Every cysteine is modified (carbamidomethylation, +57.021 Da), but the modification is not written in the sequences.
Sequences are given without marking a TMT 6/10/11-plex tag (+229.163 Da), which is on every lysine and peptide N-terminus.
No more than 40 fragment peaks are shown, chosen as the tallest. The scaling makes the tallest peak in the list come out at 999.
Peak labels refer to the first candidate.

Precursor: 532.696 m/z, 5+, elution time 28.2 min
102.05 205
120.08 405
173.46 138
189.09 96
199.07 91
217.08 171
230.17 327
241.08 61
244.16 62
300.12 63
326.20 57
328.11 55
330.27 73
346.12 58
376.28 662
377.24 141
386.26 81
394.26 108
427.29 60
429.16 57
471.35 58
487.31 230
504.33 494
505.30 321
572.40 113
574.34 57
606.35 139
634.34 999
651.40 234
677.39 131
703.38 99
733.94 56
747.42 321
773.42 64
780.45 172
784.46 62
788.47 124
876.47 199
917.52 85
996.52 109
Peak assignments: y1 +K (376.28); y2 +Q (504.33); y3 +F (651.40); y3 2+ (326.20); y4 +E (780.45); y6 +SE (996.52); y7 2+ +K (677.39); y8 2+ +L (733.94); y9 2+ +T (784.46); b1 +F (377.24); b2 +Q (505.30); b3 +E (634.34); b4 +L (747.42); b5 +E (876.47); y2-NH3 (487.31); y2-NH3 2+ (244.16); a3 (606.35); ES-CO internal (189.09); ES-H2O internal (199.07); ES internal (217.08); ESE-H2O internal (328.11); ESE internal (346.12); LK internal (471.35); TLK internal (572.40); KSE internal (574.34); KSEE internal (703.38); imm. E (102.05); imm. F (120.08); whole tag (230.17)
Call: FQELESETLKSEEFQK
Certainty: 99%
Modifications: only the fixed ones
Share of listed intensity explained: 87%
Source protein: Prostatic acid phosphatase (ACP3, P15309)
Location: 164-179
Taxon: Homo sapiens
Precursor neutral mass: 2658.444 Da

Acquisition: Sampled organism(s): Homo sapiens. Sample conditions: material: sperm from semen; clinical group: normal. Proteolysis: trypsin. Which instrument and fragmentation? Orbitrap Fusion and HCD.